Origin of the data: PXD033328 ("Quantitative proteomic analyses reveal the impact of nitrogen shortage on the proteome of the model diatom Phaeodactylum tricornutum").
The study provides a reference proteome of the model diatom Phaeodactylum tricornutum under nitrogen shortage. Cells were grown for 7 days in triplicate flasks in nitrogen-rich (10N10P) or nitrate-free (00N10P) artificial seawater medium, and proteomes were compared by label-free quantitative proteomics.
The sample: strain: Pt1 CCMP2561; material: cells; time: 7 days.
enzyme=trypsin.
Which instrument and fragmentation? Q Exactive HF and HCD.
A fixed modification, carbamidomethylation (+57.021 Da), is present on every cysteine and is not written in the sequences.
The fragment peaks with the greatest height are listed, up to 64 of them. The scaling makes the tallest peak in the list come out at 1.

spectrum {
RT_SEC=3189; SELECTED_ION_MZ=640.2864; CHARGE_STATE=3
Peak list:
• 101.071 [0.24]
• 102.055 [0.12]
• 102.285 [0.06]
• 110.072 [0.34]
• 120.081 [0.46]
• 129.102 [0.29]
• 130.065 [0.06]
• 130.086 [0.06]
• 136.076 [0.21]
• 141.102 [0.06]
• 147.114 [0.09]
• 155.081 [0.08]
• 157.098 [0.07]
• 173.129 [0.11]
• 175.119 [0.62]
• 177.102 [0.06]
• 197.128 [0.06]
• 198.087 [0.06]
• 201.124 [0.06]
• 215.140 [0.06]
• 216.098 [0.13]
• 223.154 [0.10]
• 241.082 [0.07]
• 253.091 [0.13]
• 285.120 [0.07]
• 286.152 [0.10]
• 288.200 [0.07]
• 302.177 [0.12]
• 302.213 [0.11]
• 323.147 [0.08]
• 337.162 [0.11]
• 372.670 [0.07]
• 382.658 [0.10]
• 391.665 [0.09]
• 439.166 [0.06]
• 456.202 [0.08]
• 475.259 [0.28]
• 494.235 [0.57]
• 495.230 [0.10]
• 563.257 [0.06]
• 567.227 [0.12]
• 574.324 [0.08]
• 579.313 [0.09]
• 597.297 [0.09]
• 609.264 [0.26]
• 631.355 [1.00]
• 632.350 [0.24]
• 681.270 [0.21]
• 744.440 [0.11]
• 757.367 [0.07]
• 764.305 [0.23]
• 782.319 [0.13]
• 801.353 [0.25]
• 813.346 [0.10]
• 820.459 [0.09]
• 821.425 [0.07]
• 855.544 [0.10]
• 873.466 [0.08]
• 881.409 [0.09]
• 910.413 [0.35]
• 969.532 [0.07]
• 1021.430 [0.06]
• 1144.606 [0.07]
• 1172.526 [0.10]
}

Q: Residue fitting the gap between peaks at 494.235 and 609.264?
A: The gap equals 115.029 and corresponds to aspartate (D), which has a residue mass of 115.027.

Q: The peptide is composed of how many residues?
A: 16 residues in total.

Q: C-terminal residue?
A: R (arginine).

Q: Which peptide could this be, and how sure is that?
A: HDWQNTVQPGFDGFDR [confident, 99%]

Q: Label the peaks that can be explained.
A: 101.071 immonium Q, 110.072 immonium H, 120.081 immonium F, 175.119 y1, 253.091 b2, 382.658 b6-H2O^2, 391.665 b6^2, 439.166 b3, 494.235 y4, 567.227 b4, 609.264 y5, 681.270 b5, 764.305 b6-H2O, 782.319 b6, 813.346 y7, 910.413 y8, 1021.430 y9-NH3

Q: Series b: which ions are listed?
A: b2, b3, b4, b5 and b6.